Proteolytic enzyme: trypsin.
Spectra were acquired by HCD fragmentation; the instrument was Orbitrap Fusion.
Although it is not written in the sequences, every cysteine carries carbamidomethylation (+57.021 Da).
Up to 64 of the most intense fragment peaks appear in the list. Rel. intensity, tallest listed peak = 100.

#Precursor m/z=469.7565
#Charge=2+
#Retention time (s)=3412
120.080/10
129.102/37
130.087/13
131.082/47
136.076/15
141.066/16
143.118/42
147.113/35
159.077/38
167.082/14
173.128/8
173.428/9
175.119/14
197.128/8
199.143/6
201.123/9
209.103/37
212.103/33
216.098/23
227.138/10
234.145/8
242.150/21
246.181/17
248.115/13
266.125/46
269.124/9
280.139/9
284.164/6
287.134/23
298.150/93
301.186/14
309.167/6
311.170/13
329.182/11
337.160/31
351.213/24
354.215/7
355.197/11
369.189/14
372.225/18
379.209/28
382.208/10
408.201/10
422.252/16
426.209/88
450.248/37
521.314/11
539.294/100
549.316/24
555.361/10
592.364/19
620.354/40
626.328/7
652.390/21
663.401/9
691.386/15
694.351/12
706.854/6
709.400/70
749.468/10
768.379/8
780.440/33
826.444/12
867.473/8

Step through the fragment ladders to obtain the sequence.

Since the precursor at m/z 469.7565 has charge 2+, its neutral mass is 937.498 Da.

Reading from the C-terminal end, the y series starts at water plus a proton (19.018):
y(n) 298.150: +279.132 = a stretch of undetermined residues
y(n) 369.189: +71.039 = A
y(n) 426.209: +57.020 = G
y(n) 539.294: +113.085 = L/I
y(n) 652.390: +113.096 = L/I
y(n) 709.400: +57.010 = G
y(n) 780.440: +71.040 = A
y(n) 867.473: +87.033 = S
MH+ - last y ion: 71.03 = A

b ions, from the N-terminus, starting at a proton (1.007):
b2 159.077: +158.070 = possibly A + S, or G + T
b(n) 287.134: +128.057 = possibly Q, or A + G

Putting the steps together: ASAGLLGA[279.132]. This is not a full sequence. L = Leu or Ile.

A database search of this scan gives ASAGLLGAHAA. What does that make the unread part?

Gap 279.132 -> HAA (279.133)
Whole peptide: calculated 937.498 Da, measured 937.498.

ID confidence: 99%
Fragment matches:
* 131.082 = a2
* 141.066 = b2-H2O
* 159.077 = b2
* 209.103 = internal AH
* 212.103 = b3-H2O
* 216.098 = internal SAG
* 242.150 = internal AGL
* 266.125 = internal GAH
* 269.124 = b4-H2O
* 280.139 = y3-H2O
* 287.134 = b4
* 298.150 = y3
* 329.182 = internal SAGL
* 337.160 = internal GAHA
* 355.197 = y8²⁺
* 369.189 = y4
* 379.209 = internal LGAH
* 382.208 = b5-H2O
* 426.209 = y5
* 539.294 = y6
* 652.390 = y7
* 709.400 = y8
* 780.440 = y9
* 867.473 = y10